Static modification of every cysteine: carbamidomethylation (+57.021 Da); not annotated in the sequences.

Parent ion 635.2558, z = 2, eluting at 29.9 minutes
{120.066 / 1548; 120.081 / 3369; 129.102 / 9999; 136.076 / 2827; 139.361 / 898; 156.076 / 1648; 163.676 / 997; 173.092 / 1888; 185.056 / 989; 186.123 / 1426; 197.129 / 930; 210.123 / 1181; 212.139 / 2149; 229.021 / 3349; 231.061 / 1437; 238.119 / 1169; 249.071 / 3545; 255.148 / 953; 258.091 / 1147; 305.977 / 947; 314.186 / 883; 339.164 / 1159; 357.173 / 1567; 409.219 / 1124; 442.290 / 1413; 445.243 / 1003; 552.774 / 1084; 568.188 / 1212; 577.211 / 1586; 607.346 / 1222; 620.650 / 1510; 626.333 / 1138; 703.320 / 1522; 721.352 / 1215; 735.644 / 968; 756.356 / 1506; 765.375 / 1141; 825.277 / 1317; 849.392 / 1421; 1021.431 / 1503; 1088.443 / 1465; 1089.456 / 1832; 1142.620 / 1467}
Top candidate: KTQSPCFGDDD
Conf.: 90%
Mods: only the fixed ones | Calculated monoisotopic mass: 1268.4979 Da | Bond coverage: 4 of 10 | From protein: Secernin-1 (SCRN1, Q12765) | Location: 319-329 | Protein's organism: Homo sapiens | Measured neutral mass: 1268.497 Da | Cleavage: one end was not made by the enzyme | Residues whose order the peaks leave open: K1-S4, P5-C6, G8-D9
Identified fragments: 120.081 F immonium, 212.139 b2-18, 231.061 y2-18, 249.071 y2, 445.243 b4, 568.188 y5, 577.211 internal PCFGD, 825.277 y7, 849.392 b7, 1021.431 b9

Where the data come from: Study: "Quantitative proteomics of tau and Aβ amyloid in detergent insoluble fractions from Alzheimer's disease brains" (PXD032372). The material is from Homo sapiens. Sample details: material: frontal cortex; clinical group: Alzheimer's disease. For digestion, Lys-N was used. Instrument: Orbitrap Eclipse; fragmentation: HCD.